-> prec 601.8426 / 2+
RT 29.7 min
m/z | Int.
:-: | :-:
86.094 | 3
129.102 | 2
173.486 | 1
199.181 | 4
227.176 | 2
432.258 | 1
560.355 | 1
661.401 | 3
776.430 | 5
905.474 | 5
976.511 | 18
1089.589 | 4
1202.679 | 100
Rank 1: LLAEDTKVRSA
Probability: 0.99
Mods: none; Monoisotopic mass: 1201.6667 Da; Matched intensity: 96%; Bonds covered: 7 of 10; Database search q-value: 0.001; Source protein: Structural maintenance of chromosomes protein 2 (SMC2, O95347); Residues: 240-250; Organism: Homo sapiens; Observed mass: 1201.671 Da; Residues the ladder does not order: V8-A11
Ions assigned: 1202.679 [parent], 976.511 [y9], 905.474 [y8], 776.430 [y7], 199.181 [a2], 1089.589 [y10], 661.401 [y6], 227.176 [b2], 432.258 [y4], 560.355 [y5]

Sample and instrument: In terms of species, the sample is from Homo sapiens. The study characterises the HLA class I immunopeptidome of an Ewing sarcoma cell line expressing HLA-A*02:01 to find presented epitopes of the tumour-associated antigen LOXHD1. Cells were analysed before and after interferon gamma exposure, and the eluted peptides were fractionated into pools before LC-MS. The sample: run type: fraction series; strain: SK-N-MC expressing HLA-A*02:01; material: cells; health: Ewing sarcoma; treatment: untreated; extract: HLA class I peptides (bb7.2 immunoprecipitation); fraction: 2. Digestion enzyme: none used. The data come from Orbitrap Fusion.